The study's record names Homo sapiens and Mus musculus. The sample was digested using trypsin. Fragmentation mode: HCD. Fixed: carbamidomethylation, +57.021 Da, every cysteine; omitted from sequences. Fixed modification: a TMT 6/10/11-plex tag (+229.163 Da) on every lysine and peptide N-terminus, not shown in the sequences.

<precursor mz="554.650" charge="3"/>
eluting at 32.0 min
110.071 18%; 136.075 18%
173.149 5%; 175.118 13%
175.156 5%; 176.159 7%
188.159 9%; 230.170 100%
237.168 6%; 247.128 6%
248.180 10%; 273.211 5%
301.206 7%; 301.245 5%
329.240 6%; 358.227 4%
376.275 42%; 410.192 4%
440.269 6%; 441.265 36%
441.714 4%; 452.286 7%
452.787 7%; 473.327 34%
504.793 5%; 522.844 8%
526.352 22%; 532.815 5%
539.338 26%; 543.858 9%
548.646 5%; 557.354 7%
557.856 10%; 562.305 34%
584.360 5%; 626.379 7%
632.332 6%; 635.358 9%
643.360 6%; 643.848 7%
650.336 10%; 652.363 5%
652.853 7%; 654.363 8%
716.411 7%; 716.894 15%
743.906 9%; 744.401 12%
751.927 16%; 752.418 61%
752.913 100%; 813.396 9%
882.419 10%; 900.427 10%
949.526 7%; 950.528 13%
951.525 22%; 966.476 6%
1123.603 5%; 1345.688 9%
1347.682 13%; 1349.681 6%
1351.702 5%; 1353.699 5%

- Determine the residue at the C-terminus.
  Lysine (K)

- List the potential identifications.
  YKEEDYK, probability 0.99

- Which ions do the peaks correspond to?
  136.075 is immonium Y, 230.170 is tag ion, 376.275 is y1, 440.269 is b3^2+, 504.793 is b4^2+, 539.338 is y2, 548.646 is prec-18^3+, 562.305 is b5^2+, 635.358 is y6^2+, 654.363 is y3, 1123.603 is b5

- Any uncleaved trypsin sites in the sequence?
  Cleavage did not occur after K2; the total is 1.

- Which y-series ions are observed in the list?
  y1, y2, y3 and y6.